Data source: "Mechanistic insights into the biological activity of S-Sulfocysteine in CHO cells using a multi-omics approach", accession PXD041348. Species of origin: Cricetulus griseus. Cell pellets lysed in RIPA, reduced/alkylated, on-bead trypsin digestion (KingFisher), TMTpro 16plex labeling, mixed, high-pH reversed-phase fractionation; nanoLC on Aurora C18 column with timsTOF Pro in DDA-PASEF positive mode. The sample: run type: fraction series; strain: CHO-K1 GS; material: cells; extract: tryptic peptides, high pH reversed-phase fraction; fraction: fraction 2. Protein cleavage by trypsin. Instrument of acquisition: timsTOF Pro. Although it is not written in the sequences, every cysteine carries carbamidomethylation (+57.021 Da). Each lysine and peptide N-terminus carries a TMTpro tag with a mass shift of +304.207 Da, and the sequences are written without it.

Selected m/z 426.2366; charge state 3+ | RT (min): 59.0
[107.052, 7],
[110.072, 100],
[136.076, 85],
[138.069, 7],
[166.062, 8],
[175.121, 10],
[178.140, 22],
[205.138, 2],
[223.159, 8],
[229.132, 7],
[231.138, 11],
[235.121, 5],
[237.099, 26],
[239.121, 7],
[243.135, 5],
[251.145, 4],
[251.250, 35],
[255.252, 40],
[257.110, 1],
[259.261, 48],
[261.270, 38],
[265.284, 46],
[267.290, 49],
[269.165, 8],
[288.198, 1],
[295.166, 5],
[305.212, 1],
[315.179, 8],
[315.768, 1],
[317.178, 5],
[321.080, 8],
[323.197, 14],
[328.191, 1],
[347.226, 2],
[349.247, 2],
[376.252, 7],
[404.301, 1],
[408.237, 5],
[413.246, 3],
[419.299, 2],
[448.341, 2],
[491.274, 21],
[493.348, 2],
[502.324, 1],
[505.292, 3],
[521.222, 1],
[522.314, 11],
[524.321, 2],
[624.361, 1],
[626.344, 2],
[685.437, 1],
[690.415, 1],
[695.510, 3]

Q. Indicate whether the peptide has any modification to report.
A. No, none to report.

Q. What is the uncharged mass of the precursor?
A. Neutral mass = 3 × (m/z − 1.00728) = 1275.688 Da.

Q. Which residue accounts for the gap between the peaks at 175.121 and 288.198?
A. Spacing 113.077 -> leucine or isoleucine (L/I), residue mass 113.084.

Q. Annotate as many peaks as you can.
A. 175.12 -> y1, 288.20 -> y2, 522.31 -> y4, 376.25 -> b1, 491.27 -> b2, 408.24 -> y3-NH3, 505.29 -> y4-NH3, 626.34 -> a3, 110.07 -> imm H, 136.08 -> imm Y, 305.21 -> intact tag

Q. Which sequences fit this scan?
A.
  ADYTPHLR (0.95)